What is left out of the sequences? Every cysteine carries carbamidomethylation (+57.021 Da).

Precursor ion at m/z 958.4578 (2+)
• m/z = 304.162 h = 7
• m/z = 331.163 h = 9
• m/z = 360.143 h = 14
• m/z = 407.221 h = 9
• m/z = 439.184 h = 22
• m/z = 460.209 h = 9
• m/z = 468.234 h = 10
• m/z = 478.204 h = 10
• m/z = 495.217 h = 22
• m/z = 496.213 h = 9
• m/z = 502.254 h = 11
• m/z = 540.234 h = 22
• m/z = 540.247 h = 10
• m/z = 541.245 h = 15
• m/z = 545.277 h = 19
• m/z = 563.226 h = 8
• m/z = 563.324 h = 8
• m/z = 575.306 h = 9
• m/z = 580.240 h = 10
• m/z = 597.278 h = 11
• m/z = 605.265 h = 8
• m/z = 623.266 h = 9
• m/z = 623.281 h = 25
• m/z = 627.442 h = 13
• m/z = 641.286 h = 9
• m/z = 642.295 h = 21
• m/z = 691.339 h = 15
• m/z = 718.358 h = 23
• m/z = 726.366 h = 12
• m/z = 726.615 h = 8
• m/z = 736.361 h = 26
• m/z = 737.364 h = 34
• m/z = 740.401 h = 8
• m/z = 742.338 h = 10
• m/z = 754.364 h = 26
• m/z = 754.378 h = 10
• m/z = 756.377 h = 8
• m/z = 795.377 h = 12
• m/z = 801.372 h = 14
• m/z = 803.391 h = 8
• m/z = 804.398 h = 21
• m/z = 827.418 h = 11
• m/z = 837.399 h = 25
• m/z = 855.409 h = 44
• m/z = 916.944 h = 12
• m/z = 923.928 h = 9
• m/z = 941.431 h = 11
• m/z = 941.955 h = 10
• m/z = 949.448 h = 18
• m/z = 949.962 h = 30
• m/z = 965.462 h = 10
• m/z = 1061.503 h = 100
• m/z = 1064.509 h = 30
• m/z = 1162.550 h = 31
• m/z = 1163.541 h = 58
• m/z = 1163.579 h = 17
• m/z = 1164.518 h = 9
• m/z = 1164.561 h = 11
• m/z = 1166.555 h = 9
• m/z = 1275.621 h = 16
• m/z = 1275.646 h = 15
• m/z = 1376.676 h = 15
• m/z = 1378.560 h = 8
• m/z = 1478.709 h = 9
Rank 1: YFQTTLTPVESEANTSK - fairly confident
Formula: C84H130N20O31; Calculated monoisotopic mass: 1914.9211 Da; Precursor mass error: -10.5 ppm; Bonds covered: 6 of 16; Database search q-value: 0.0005; Order not shown by the fragments: Y1-F2, Q3-T4, P8-E10, S11-K17
Fragment ions: y5-H2O 502.25; b4 540.25; b5-H2O 623.28; b5 641.29; y7 736.36; b6-NH3 737.36; b6 754.38; y15^2+ 803.39; a7 827.42; b7-H2O 837.40; b7 855.41; prec-H2O^2+ 949.45; prec-NH3^2+ 949.96; y10 1061.50; y11 1162.55; b10-NH3 1163.58; y12 1275.65; y13 1376.68

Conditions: Protease used: trypsin. Tandem mass spectra were obtained on timsTOF Pro.